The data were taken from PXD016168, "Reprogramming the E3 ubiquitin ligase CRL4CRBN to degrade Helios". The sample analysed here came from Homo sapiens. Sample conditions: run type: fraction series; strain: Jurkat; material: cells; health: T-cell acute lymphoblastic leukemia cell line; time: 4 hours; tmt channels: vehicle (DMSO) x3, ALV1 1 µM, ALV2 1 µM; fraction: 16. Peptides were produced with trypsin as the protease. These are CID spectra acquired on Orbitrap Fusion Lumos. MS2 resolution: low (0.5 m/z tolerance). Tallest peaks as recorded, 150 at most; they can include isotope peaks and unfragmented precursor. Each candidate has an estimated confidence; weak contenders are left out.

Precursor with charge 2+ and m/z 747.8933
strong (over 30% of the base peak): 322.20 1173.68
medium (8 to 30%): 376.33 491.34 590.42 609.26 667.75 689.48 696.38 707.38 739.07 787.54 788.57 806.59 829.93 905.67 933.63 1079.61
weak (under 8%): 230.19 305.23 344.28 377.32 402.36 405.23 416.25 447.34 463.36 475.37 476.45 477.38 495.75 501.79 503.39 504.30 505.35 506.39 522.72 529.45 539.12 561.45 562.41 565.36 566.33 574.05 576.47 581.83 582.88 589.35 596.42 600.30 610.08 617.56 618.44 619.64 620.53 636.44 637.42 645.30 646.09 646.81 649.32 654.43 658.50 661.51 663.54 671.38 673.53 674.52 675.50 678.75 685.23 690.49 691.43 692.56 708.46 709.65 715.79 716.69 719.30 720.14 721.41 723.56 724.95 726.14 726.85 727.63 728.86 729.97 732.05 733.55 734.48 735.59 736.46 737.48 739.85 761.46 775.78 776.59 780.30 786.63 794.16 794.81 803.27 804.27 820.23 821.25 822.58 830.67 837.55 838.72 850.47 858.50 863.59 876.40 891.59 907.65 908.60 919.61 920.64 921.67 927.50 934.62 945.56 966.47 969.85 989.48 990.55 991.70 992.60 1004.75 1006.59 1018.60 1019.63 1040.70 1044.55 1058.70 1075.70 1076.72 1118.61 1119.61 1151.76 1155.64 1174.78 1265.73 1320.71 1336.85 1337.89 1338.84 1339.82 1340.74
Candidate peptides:
- [TMT6plex]-WLEEASIDFR: 0.99
PTMs: a TMT 6/10/11-plex tag on the N-terminus; Theoretical neutral mass: 1493.7717 Da; Explained intensity: 31%; Cleavages seen: 9 of 9; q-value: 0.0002; Stretches of unproven order: none
Peak labels: 322.20 y2 +FR | 837.55 y7 | 966.47 y8 +E | 1079.61 y9 +L | 416.25 b1 +[TMT6plex]-W | 529.45 b2 +L | 658.50 b3 +E | 787.54 b4 +E | 858.50 b5 +A | 945.56 b6 +S | 1058.70 b7 +I | 1173.68 b8 +D | 1320.71 b9 +F | 305.23 y2-NH3 | 1040.70 b7-H2O | 739.07 prec-H2O^2 | 838.72 y7 13C | 1174.78 b8 13C